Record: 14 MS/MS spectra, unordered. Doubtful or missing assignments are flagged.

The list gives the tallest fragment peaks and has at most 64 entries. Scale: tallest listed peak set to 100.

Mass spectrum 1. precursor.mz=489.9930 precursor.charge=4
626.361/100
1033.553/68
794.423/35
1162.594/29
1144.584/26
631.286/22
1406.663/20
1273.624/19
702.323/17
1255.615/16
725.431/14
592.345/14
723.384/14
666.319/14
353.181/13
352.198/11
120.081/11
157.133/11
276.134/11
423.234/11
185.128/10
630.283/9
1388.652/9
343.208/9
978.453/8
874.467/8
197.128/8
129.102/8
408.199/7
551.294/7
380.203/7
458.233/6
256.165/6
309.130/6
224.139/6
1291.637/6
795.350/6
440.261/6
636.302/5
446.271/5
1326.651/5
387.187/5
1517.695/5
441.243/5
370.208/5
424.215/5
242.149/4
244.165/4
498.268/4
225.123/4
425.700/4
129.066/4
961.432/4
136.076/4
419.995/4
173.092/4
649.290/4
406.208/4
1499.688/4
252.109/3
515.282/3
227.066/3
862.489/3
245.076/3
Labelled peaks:
mz,ion
244.165,y2 +PK
626.361,y5 +PER
725.431,y6 +V
862.489,y7 +H
1033.553,y10 +GGG
1162.594,y11 +E
1291.637,y12 +E
1388.652,y13 +D[Dehydrated]
242.149,b2 +QL
370.208,b3 +Q
441.243,b4 +A
666.319,b6 +QD[Dehydrated]
129.102,y1-H2O
1144.584,y11-H2O
1273.624,y12-H2O
1499.688,y14-NH3
224.139,b2-H2O
225.123,b2-NH3
352.198,b3-H2O
353.181,b3-NH3
423.234,b4-H2O
424.215,b4-NH3
551.294,b5-H2O
649.290,b6-NH3
197.128,int(VP)
227.066,int(D[Dehydrated]E)
252.109,int(GGH)
309.130,int(GGGH)
Possible identities:
1) QLQAQD[Dehydrated]EEGGGHVPERPK (0.60)
2) QLQAQDE[Dehydrated]EGGGHVPERPK (0.20)
3) QLQAQDEE[Dehydrated]GGGHVPERPK (0.05)
Same sequence; the site is what is uncertain.
Organism: Homo sapiens

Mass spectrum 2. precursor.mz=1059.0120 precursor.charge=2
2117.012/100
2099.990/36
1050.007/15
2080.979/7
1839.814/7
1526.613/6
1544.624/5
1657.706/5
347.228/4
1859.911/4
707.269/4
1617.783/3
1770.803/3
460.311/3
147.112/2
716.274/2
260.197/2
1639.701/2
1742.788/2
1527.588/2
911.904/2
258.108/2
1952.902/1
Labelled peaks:
mz,ion
147.112,y1 +K
260.197,y2 +I
347.228,y3 +S
460.311,y4 +L
1617.783,y13
1859.911,y15 +IE
258.108,b2 +QE
1544.624,b12
1657.706,b13 +L
1770.803,b14 +L
1526.613,b12-H2O
1527.588,b12-NH3
1639.701,b13-H2O
1839.814,b15-H2O
1952.902,b16-H2O
1742.788,a14
1050.007,parent-H2O++
2117.012,parent
Possible identities:
1) QEIEC[Carbamidomethyl]QNQEYSLLLSIK with a sodium ion in place of a proton (+21.982 Da); the site is not settled (0.40)

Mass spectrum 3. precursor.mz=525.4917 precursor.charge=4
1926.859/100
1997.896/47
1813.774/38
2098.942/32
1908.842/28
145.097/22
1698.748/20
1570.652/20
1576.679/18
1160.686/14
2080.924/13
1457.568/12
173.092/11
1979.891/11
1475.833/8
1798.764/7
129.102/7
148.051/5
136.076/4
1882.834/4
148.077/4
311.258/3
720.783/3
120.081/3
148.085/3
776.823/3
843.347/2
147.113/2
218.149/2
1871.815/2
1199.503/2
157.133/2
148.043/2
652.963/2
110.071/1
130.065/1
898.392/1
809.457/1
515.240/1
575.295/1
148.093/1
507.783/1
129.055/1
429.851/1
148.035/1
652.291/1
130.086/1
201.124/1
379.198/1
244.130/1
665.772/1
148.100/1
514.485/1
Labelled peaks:
mz,ion
147.113,y1 +K
218.149,y2 +A
1457.568,y12
1570.652,y13 +I
1698.748,y14 +K
1813.774,y15 +D
1926.859,y16 +L
1997.896,y17 +A
173.092,b2 +TA
129.102,y1-H2O
130.086,y1-NH3
201.124,y2-NH3
776.823,y13-H2O++
898.392,y15-H2O++
1908.842,y16-H2O
1979.891,y17-H2O
145.097,a2
2098.942,parent
244.130,int(DK)
110.071,Imm-H
Possible identities:
1) TALDKIEEMEMTNSHLAK + a calcium ion in place of two protons (+37.947 Da) (site open) (0.90)
Organism: Homo sapiens

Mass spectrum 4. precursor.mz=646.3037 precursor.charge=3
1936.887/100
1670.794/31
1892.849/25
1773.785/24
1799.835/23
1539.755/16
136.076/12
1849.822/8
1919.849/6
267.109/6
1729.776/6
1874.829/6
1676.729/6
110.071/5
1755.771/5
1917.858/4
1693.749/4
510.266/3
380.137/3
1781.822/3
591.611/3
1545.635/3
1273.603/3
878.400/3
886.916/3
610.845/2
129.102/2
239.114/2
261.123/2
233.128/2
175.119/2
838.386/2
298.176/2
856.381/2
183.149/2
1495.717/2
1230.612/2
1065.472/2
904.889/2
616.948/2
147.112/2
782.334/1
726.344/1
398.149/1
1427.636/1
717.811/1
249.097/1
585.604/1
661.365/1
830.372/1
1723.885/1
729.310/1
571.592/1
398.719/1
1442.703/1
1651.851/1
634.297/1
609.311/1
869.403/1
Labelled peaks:
mz,ion
175.119,y1 +R
510.266,y4 +TAY
1442.703,y12
1539.755,y13 +P
1670.794,y14 +M
1799.835,y15 +E
267.109,b2 +HE
398.149,b3 +M
729.310,b6 +PPH
1427.636,b12
1781.822,y15-H2O
249.097,b2-H2O
380.137,b3-H2O
239.114,a2
1936.887,parent
110.071,Imm-H
136.076,Imm-Y
Possible identities:
1) HEMPPHIYAITDTAYR + a sodium ion in place of a proton (+21.982 Da) (site open) (0.40)

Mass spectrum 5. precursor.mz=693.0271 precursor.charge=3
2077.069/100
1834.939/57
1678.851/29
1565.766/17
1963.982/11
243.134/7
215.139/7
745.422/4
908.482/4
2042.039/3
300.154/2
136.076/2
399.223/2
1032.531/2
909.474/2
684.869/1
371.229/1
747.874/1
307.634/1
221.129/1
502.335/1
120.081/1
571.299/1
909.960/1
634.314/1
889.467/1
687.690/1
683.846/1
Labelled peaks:
mz,ion
502.335,y4
745.422,y6 +QD
908.482,y7 +Y
747.874,y12++
1565.766,y13 +A
1678.851,y14 +L
889.467,y15++ +V
1834.939,y16 +G
1963.982,y17 +E
243.134,b2 +LE
300.154,b3 +G
399.223,b4 +V
1032.531,b10
215.139,a2
371.229,a4
2077.069,parent
136.076,Imm-Y
Possible identities:
1) LEGVLAEVAQHYQDTLIR with a sodium ion in place of a proton (+21.982 Da); the site is not settled (0.90)
Organism: Homo sapiens

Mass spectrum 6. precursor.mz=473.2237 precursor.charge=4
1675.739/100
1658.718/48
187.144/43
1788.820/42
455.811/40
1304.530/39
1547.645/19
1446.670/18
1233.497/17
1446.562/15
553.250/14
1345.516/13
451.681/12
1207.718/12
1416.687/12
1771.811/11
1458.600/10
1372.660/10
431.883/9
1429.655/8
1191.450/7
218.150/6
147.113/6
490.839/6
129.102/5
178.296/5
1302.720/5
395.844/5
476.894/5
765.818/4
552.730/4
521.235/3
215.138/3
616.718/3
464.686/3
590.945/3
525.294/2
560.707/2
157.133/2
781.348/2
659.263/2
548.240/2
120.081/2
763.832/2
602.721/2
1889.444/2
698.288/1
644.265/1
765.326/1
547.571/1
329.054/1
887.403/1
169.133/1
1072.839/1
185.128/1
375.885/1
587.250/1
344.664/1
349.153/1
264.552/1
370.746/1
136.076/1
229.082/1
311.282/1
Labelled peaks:
mz,ion
147.113,y1 +K
218.150,y2 +A
1446.670,y11
781.348,y12++ +D
521.235,y12+++
1675.739,y13 +N
1788.820,y14 +L
215.138,b2 +TL
1446.562,b11
129.102,y1-H2O
1429.655,y11-NH3
1658.718,y13-NH3
1771.811,y14-NH3
187.144,a2
157.133,int(IA-CO)
185.128,int(IA)
136.076,Imm-Y
Possible identities:
1) TLNDMRQEYEQLIAK with a calcium ion in place of two protons (+37.947 Da) (unlocalised) (0.90)
Organism: Homo sapiens

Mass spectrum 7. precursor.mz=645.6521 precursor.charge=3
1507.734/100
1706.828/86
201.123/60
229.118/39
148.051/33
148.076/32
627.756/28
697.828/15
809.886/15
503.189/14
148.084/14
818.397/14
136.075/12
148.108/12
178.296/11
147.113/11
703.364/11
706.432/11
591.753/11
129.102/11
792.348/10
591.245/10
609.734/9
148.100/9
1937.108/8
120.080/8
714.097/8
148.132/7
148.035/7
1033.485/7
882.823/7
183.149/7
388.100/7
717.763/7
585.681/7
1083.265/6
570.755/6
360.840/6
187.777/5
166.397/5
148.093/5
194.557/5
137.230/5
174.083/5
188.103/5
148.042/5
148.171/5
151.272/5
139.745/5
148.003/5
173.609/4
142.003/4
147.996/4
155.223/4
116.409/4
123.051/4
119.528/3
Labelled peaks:
mz,ion
147.113,y1 +K
703.364,y6
697.828,y12++
1507.734,y13 +I
818.397,y14++ +Q
1706.828,y15 +A
229.118,b2 +DL
792.348,b7
1033.485,b9 +LQ
129.102,y1-H2O
809.886,y14-NH3++
201.123,a2
Possible identities:
1) DLAQINDLQAQLEEANK with a sodium ion in place of a proton (+21.982 Da) (unlocalised) (0.90)
Organism: Homo sapiens

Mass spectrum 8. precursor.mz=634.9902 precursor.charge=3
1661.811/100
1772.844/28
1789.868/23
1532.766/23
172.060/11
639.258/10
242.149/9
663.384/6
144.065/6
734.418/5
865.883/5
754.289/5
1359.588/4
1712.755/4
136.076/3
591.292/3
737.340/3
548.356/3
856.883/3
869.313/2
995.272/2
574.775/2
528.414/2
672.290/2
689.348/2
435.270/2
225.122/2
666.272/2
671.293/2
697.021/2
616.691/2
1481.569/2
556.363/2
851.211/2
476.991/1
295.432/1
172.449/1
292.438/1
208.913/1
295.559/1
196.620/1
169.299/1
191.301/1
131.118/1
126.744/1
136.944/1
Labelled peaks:
mz,ion
435.270,y3 +FLR
548.356,y4 +I
663.384,y5 +D
734.418,y6 +A
1532.766,y14
1661.811,y15 +E
1789.868,y16 +Q
242.149,b2 +IQ
1772.844,y16-NH3
225.122,b2-NH3
136.076,Imm-Y
Possible identities:
1) IQEGVESLAGYADIFLR with a sodium ion in place of a proton (+21.982 Da); the site is not settled (0.40)

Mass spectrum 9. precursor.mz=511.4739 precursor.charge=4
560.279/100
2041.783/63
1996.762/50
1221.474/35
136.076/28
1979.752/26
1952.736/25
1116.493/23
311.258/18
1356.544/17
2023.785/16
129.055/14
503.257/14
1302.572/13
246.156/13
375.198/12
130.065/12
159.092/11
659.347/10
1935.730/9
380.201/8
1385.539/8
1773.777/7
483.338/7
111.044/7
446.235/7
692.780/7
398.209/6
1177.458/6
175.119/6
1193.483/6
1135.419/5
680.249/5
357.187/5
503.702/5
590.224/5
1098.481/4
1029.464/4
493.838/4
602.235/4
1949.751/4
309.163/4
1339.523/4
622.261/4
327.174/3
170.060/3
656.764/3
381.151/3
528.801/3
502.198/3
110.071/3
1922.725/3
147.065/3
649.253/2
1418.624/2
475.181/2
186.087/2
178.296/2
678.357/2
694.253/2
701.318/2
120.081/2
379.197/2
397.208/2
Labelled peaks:
mz,ion
175.119,y1 +R
246.156,y2 +A
375.198,y3 +E
446.235,y4 +A
503.257,y5 +G
560.279,y6 +G
659.347,y7 +V
186.087,b2 +NA
475.181,b8++
1221.474,b11 +SGQ
357.187,y3-H2O
602.235,b11-H2O++
110.071,Imm-H
136.076,Imm-Y
159.092,Imm-W
Possible identities:
1) NAHS[Phospho]ATTWSGQYVGGAEAR (0.50)
2) NAHSAT[Phospho]TWSGQYVGGAEAR (0.20)
3) NAHSATT[Phospho]WSGQYVGGAEAR (0.15)
4) NAHSATTWS[Phospho]GQYVGGAEAR (0.10)
Same sequence; the site is what is uncertain.
Organism: Streptomyces avidinii

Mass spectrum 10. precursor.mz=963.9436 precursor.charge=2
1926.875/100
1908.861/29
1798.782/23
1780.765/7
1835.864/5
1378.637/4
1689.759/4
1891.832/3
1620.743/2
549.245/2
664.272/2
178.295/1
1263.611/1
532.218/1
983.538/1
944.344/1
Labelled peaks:
mz,ion
549.245,y4
664.272,y5 +D
944.344,y7 +LE[Cation:Ca]
1798.782,y14
983.538,b8
1263.611,b10 +LE[Cation:Ca]
1378.637,b11 +D
1620.743,b13 +QN
1780.765,b14 +C[Carbamidomethyl]
532.218,y4-NH3
1926.875,parent
Possible identities:
1) KLEEEQIILEDQNC[Carbamidomethyl]K plus a calcium ion in place of two protons (+37.947 Da), site not determined (0.40)

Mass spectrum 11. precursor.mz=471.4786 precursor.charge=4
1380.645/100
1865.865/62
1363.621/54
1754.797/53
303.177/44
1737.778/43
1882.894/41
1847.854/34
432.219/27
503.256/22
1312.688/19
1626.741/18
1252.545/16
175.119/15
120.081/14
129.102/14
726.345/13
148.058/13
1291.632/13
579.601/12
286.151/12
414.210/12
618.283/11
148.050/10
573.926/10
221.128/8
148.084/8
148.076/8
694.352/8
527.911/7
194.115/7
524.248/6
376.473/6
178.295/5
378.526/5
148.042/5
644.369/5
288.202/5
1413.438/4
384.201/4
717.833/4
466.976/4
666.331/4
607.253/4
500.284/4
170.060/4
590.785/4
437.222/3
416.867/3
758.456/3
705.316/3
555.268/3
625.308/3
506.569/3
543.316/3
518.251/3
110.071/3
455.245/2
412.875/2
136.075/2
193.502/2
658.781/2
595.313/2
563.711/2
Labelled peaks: -
Possible identities: no reliable match

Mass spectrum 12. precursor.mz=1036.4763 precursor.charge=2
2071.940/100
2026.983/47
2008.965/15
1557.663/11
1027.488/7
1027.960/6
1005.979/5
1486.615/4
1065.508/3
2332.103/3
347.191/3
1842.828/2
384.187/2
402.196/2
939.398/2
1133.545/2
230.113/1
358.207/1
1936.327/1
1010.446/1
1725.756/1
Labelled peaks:
mz,ion
347.191,y3 +AEK
1133.545,y10
1486.615,y13 +SE[Cation:Na]D
1557.663,y14 +A
1842.828,y17 +TAI
230.113,b2 +TQ
402.196,b4 +TA
939.398,b9
1725.756,b16
384.187,b4-H2O
1027.960,parent-NH3++
2071.940,parent
Possible identities:
1) TQTAIASEDMPNTLTEAEK, carrying a sodium ion in place of a proton (+21.982 Da) at an undetermined site (0.40)

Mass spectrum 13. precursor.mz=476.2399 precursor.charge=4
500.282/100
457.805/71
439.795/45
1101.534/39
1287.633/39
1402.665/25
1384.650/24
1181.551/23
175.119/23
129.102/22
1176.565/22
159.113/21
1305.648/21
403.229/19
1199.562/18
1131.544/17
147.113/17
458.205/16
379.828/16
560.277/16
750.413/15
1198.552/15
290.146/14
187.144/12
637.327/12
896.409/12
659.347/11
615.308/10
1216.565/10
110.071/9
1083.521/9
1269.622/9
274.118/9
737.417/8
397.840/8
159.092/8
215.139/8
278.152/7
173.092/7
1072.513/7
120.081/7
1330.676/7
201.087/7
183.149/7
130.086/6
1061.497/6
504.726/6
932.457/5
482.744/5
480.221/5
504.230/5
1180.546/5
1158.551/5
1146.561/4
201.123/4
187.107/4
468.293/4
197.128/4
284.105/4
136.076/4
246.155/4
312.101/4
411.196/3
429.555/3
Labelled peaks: -
Possible identities: none found

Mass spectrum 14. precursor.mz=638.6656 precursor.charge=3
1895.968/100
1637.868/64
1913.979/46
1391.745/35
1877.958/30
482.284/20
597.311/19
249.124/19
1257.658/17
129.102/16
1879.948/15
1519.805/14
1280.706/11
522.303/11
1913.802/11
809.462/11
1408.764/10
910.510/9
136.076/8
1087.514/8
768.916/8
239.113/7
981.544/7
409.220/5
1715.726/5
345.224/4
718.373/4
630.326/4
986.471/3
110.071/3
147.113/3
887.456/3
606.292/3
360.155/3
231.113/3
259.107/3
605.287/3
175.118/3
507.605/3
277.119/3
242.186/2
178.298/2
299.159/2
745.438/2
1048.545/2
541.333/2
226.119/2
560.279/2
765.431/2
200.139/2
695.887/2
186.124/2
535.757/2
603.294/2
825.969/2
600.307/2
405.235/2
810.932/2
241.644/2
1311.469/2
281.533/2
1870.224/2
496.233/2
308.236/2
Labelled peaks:
mz,ion
175.118,y1 +R
345.224,y3 +GI
482.284,y4 +H
241.644,y4++
597.311,y5 +D
299.159,y5++
809.462,y7 +LV
405.235,y7++
910.510,y8 +T
981.544,y9 +A
1280.706,y11 +NK[Carbamidomethyl]
1408.764,y12 +Q
768.916,y13++ +Q
1637.868,y14 +T
277.119,b2 +EF
1391.745,y12-NH3
695.887,y12-H2O++
1519.805,y13-NH3
810.932,y14-NH3++
259.107,b2-H2O
360.155,b3-H2O
986.471,b8-H2O
1087.514,b9-H2O
249.124,a2
1913.979,parent
110.071,Imm-H
Possible identities:
1) EFTQQNK[Carbamidomethyl]ATLVDHGIR (0.75)

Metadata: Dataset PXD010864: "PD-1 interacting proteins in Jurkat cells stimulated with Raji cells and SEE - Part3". The origin of the sample is Homo sapiens. Digestion protease: trypsin. Acquisition instrument: Orbitrap Fusion Lumos. These are deconvoluted peaks, so an ion of higher charge, the precursor included, can appear at its 1+ m/z.